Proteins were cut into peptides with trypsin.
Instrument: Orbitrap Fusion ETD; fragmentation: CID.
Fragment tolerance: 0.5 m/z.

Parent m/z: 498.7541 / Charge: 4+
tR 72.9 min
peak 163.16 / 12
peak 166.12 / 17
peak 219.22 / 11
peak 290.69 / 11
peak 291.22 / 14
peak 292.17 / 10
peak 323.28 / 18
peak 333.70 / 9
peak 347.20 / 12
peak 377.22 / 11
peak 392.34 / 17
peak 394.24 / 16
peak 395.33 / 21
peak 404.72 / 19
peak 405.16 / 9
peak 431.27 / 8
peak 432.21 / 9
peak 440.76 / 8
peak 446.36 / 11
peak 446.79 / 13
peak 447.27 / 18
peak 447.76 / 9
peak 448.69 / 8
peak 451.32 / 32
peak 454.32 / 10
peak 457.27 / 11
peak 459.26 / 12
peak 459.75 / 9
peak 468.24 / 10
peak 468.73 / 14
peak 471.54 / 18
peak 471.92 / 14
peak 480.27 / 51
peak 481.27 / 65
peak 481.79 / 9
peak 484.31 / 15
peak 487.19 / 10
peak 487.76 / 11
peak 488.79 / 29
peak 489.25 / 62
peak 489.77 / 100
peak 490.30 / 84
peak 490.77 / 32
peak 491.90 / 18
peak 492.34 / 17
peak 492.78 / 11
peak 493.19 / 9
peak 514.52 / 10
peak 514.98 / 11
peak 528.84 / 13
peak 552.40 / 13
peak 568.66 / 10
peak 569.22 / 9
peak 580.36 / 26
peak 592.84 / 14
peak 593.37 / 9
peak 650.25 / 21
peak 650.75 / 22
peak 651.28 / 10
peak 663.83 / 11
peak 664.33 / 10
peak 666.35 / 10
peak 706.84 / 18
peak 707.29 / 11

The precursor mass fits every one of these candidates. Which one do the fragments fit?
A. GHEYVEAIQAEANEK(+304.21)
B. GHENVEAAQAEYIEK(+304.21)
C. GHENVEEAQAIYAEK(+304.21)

GHENVEAAQAEYIEK(+304.21), choice B. The counts of b and y ions that match are 8 for A, 16 for B and 9 for C.

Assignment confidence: 99%
Matched peaks: 404.72 -> b8^2+ | 451.32 -> y1 | 468.73 -> b9^2+ | 580.36 -> y2 | 592.84 -> y7^2+ | 650.25 -> b12^2+ | 663.83 -> y9^2+ | 666.35 -> b6 | 706.84 -> b13^2+